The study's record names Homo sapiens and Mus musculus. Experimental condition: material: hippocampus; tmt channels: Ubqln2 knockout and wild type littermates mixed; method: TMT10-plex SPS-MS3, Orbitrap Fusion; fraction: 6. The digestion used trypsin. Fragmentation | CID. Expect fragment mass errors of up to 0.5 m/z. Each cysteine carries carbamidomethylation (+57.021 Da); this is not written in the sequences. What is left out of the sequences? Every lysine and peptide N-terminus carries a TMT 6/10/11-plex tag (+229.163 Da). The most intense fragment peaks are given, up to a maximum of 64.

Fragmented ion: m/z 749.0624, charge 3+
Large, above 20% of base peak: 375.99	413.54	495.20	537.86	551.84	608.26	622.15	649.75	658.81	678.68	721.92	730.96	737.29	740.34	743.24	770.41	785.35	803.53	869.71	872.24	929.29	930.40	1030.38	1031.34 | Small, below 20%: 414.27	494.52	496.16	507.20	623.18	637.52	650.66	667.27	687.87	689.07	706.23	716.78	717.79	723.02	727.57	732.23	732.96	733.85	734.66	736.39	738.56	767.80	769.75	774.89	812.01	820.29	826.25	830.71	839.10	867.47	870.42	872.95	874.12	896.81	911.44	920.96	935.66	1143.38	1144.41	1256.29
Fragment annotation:
375.99	y1
413.54	b6²⁺
495.20	b7²⁺
507.20	y2
551.84	b8²⁺
608.26	b9²⁺
622.15	y3
623.18	y3 isotope
649.75	b10-H2O²⁺
658.81	b10²⁺
721.92	b12-H2O²⁺
730.96	b12²⁺
743.24	prec-H2O³⁺
769.75	y11-H2O²⁺
785.35	y4
826.25	b6
869.71	b14²⁺
872.24	y5
911.44	y6-H2O
929.29	y6
930.40	y6 isotope
1030.38	y7
1031.34	y7 isotope
1143.38	y8
1144.41	y8 isotope
Match: FSPGAHYLLTGSYDMK (very high, 99%)
Elemental formula: C98[13C]8H159N21[15N]2O28S
Precursor error: -0.0 ppm
Share of listed intensity explained: 59%
Bonds covered: 10 of 15
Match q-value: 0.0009
Observed mass: 2244.165 Da
Stretches of unproven order: F1-H6